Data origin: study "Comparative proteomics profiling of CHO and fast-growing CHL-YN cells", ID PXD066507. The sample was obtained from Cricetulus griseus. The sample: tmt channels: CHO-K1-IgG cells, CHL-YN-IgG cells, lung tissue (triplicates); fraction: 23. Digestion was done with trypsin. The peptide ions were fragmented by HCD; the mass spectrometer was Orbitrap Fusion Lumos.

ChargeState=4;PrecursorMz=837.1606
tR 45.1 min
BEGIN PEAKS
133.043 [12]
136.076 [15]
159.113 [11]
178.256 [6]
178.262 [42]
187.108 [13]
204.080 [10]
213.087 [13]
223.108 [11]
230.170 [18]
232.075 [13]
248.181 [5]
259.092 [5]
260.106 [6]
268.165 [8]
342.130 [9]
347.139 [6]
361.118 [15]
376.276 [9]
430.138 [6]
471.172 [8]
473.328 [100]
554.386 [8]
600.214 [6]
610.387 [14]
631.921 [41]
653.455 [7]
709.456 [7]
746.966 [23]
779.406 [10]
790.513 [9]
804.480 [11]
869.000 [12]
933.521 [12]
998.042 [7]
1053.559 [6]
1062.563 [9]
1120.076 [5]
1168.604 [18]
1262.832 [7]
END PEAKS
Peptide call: VSVC[Carbamidomethyl]AESYNPDEEEEDTEPK[TMT6plex]VVHPK[TMT6plex]
Probability: 99%
Elemental formula: C138[13C]8H227N33[15N]2O52S
Precursor error: +0.3 ppm
Share of listed intensity explained: 87%
Bond coverage: 14 of 24
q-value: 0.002
Measured neutral mass: 3344.613 Da
Identified fragments: 376.276 = y1, 473.328 = y2, 610.387 = y3, 709.456 = y4, 1262.832 = y7, 631.921 = y7++, 746.966 = y9++, 804.480 = y10++, 869.000 = y11++, 933.521 = y12++, 998.042 = y13++, 1062.563 = y14++, 1120.076 = y15++, 1168.604 = y16++, 779.406 = y16+++, 187.108 = b2, 1053.559 = y14-H2O++, 268.165 = b3-H2O, 159.113 = a2, 204.080 = C[Carbamidomethyl]A-CO internal, 213.087 = PD internal, 232.075 = C[Carbamidomethyl]A internal, 259.092 = EE internal, 260.106 = VC[Carbamidomethyl] internal, 342.130 = PDE internal, 347.139 = SVC[Carbamidomethyl] internal, 361.118 = C[Carbamidomethyl]AE internal, 471.172 = PDEE internal, 554.386 = PK[TMT6plex]V internal, 600.214 = PDEEE internal, 653.455 = PK[TMT6plex]VV internal, 790.513 = PK[TMT6plex]VVH internal, 133.043 = imm. C(cam), 136.076 = imm. Y, 230.170 = whole tag